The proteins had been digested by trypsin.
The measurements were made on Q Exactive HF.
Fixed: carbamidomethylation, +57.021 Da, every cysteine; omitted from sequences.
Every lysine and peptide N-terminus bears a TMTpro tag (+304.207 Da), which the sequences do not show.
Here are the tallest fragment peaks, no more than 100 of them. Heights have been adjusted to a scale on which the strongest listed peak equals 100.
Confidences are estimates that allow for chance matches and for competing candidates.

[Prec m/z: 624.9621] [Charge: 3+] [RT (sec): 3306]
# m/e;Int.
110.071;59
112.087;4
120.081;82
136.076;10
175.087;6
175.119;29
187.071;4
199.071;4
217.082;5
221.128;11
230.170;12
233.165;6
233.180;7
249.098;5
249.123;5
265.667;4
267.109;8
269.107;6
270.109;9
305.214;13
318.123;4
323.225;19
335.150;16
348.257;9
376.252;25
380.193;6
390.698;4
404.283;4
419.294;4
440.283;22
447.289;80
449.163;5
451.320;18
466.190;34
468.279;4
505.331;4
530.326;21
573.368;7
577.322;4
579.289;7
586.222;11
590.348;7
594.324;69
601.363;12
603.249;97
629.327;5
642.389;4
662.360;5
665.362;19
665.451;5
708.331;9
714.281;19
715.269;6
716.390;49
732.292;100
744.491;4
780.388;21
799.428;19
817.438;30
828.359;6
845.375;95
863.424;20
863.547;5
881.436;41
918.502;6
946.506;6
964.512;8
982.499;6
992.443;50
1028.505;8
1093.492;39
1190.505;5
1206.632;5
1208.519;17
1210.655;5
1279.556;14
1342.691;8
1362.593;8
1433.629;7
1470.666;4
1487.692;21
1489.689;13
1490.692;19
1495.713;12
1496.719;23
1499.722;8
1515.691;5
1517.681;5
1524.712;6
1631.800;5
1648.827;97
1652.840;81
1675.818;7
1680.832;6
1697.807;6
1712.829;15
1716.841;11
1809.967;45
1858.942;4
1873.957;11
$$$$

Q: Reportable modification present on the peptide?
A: Yes - oxidation on M3.

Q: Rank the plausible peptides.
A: AAM[Oxidation]ADTFLEHMCR (very strong, 99%)

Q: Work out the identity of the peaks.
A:
- y5+, 732.292
- y4+, 603.249
- y6+, 845.375
- immonium F, 120.081
- b2+, 447.289
- b3+, 594.324
- immonium H, 110.071
- y7+, 992.443
- b5-CH4SO+, 716.390
- b6+, 881.436
- y8+, 1093.492
- y3+, 466.190
- b6-CH4SO+, 817.438
- y1+, 175.119
- b1+, 376.252
- b5+, 780.388
- b3-CH4SO+, 530.326
- b6-H2O+, 863.424
- b4+, 665.362
- y5-H2O+, 714.281
- y9+, 1208.519
- y2+, 335.150
- y10+, 1279.556
- cleaved tag, 305.214
- b4-CH4SO+, 601.363
- internal TF-CO, 221.128
- y4-NH3+, 586.222
- a1+, 348.257
- b7-CH4SO+, 964.512
- b7+, 1028.505
- y11-CH4SO+, 1362.593
- internal EH, 267.109
- y12-CH4SO+, 1433.629
- internal LEH, 380.193
- y5-NH3+, 715.269
- internal HM, 269.107
- internal DT, 217.082
- y3-NH3+, 449.163
- internal EH-H2O, 249.098
- internal TF, 249.123
- y9-H2O+, 1190.505
- b9-CH4SO+, 1206.632
- y2-NH3+, 318.123
- a2+, 419.294
- internal AD, 187.071
- immonium R-NH3, 112.087
- internal DT-H2O, 199.071

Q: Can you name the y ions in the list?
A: y1, y2, y3, y4, y5, y6, y7, y8, y9 and y10.

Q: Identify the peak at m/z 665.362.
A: The peak at m/z 665.362 is b4+: the first 4 residues (AAMA), charge 1+.